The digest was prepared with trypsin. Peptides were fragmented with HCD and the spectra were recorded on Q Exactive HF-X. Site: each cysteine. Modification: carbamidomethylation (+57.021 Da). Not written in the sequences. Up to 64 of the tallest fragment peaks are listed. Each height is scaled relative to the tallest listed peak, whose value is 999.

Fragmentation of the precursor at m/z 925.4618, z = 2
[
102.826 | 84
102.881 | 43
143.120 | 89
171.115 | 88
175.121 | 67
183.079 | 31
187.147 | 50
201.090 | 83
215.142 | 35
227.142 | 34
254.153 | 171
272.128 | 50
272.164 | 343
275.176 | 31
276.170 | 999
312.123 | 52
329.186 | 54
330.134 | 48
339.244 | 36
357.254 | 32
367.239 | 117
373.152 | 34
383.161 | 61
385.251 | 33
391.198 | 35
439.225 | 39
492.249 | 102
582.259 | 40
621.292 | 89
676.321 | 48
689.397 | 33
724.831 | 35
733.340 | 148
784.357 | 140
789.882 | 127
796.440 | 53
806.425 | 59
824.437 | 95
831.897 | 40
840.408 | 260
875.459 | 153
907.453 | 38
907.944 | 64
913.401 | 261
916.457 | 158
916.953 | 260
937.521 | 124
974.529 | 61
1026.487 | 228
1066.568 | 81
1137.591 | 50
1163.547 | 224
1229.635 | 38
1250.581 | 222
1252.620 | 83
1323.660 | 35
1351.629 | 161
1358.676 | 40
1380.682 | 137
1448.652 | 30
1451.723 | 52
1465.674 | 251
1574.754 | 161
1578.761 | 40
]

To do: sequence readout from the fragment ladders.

The neutral mass is 1848.909 Da for the 2+ precursor at m/z 925.4618.

Reading the y ions from the C-terminus, with water plus a proton (19.018) as the start:
y1 175.121: +156.103 = R
y2 276.170: +101.049 = T
y3 391.198: +115.028 = D
y4 492.249: +101.051 = T
y5 621.292: +129.043 = E
y6 784.357: +163.065 = Y
y7 913.401: +129.044 = E
y8 1026.487: +113.086 = L/I
y9 1163.547: +137.060 = H
y10 1250.581: +87.034 = S
y11 1351.629: +101.048 = T
y12 1465.674: +114.045 = N
y13 1578.761: +113.087 = L/I
Between the last y ion and the whole peptide (MH+): 271.16 = a gap, not read here

The b ions, taken from the N-terminus, build up from a proton (1.007):
b2 171.115: +170.108 = possibly A + V, or G + L/I
b3 272.164: +101.049 = T
b4 385.251: +113.087 = L/I
b? 824.437: +439.186 = a gap, not read here
b? 937.521: +113.084 = L/I
b? 1066.568: +129.047 = E
b? 1229.635: +163.067 = Y
b? 1358.676: +129.041 = E
b? 1574.754: +216.078 = possibly D + T, or E + S
Subtracting water and the last b ion from MH+: 257.15 = possibly E + K, or R + T

So far the sequence reads <gap 170.108>TLNTSHLEYETDTR, with masses in place of the unread parts. Read L as L or I.

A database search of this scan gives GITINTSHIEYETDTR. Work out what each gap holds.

GI accounts for the 170.108 gap (calc. 170.106).
The peptide's calculated mass is 1848.885 Da.

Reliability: 0.99
Peak assignments:
* 276.170 = y2
* 272.164 = b3
* 913.401 = y7
* 840.408 = y14(2+)
* 916.953 = prec-17(2+)
* 1465.674 = y12
* 1026.487 = y8
* 1163.547 = y9
* 1250.581 = y10
* 254.153 = b3-18
* 1351.629 = y11
* 1574.754 = b14
* 916.457 = prec-18(2+)
* 733.340 = y12(2+)
* 784.357 = y6
* 789.882 = y13(2+)
* 937.521 = b9
* 367.239 = b4-18
* 492.249 = y4
* 824.437 = b8
* 621.292 = y5
* 143.120 = a2
* 171.115 = b2
* 1066.568 = b10
* 175.121 = y1
* 806.425 = b8-18
* 329.186 = internal TIN
* 796.440 = a8
* 187.147 = internal IT-28
* 676.321 = y11(2+)
* 1578.761 = y13
* 831.897 = y14-17(2+)
* 1358.676 = b12
* 1229.635 = b11
* 724.831 = y12-17(2+)
* 215.142 = internal IT
* 391.198 = y3
* 385.251 = b4
* 357.254 = a4
* 1448.652 = y12-17
Likely interfering peptide: EAEAAGADYVGESDLVQK [z=2] - b2 201.090, y2 275.176, b3 330.134, y6 689.397, y8 875.459, y9 974.529, y10 1137.591, y11 1252.620, y12 1323.660, y13 1380.682, y14 1451.723